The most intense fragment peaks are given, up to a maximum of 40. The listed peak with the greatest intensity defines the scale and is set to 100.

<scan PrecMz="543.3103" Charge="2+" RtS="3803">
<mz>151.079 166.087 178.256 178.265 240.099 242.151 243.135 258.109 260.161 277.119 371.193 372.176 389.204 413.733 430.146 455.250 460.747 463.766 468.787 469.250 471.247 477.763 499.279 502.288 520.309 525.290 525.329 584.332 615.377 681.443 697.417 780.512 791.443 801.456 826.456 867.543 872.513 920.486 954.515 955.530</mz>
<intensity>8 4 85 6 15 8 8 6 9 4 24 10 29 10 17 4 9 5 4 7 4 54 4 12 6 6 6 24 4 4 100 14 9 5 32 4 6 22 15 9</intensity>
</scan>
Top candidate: RQWLIEQI, probability 0.99
Monoisotopic mass: 1084.6029 Da
Explained intensity: 61%
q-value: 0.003
Neutral mass: 1084.606 Da
Order not shown by the fragments: R1-Q2
Ion assignments:
b5 697.42
b7 2+ 477.76
b6 826.46
y3 389.20
b4 584.33
y3-H2O 371.19
b7 954.52
int EQ-H2O 240.10
y4 502.29
b6 2+ 413.73
y3-NH3 372.18
y2 260.16
y2-H2O 242.15
y2-NH3 243.14
b7-NH3 2+ 469.25
int EQ 258.11
y6 801.46
b3 471.25
y5 615.38

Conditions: The sample was prepared from Homo sapiens. Experimental condition: material: brain tumor tissue; clinical group: medulloblastoma; extract: HLA class I immunoprecipitation (W6/32). The workflow contained no protease digestion step. Peptides were fragmented with CID and the spectra were recorded on Orbitrap Fusion Lumos.